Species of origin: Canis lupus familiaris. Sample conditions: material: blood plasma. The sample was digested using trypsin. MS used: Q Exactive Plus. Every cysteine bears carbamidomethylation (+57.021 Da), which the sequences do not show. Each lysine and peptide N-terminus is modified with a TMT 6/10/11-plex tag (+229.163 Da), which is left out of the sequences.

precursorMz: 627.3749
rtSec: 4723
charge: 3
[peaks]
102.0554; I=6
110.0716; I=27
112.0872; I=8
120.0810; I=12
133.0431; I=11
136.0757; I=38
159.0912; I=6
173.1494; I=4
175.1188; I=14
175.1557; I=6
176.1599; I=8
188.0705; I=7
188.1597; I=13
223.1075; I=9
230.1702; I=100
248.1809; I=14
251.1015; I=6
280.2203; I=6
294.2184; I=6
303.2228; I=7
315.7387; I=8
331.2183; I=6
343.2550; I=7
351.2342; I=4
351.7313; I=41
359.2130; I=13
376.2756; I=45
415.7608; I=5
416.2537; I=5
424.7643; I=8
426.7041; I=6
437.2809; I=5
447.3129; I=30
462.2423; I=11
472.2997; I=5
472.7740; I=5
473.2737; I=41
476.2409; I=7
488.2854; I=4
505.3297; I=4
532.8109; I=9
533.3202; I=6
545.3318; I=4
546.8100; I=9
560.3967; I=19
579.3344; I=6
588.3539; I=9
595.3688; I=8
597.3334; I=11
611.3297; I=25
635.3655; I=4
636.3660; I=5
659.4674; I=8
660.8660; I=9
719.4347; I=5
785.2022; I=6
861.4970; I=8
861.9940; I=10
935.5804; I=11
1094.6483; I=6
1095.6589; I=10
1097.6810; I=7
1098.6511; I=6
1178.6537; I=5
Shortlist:
#1 KN[+0.9840]ENFEVIAK [0.90]
#2 KNEN[+0.9840]FEVIAK [0.10]
The doubt is over which residue is modified.
Formula: C77[13C]12H145N16[15N]3O24
Mass error: +0.3 ppm
Explained intensity: 48%
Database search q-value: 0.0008
Protein match: Complement C3 (C3, A0A8C0NYP3)
Position in protein: 1376-1385
Residues the ladder does not order: none
Fragment assignments under the best match: {"y1 +K": 376.28, "y2 +A": 447.31, "y3 +I": 560.40, "y4 +V": 659.47, "y6 +FE": 935.58, "y8 +EN": 1178.65, "b1++ +K": 294.22, "b2++ +N[+0.9840]": 351.73, "b3++ +E": 416.25, "b4++ +N": 473.27, "b5++ +F": 546.81, "b6++ +E": 611.33, "b7++ +V": 660.87, "Imm-E": 102.06, "Imm-F": 120.08, "cleaved tag": 230.17}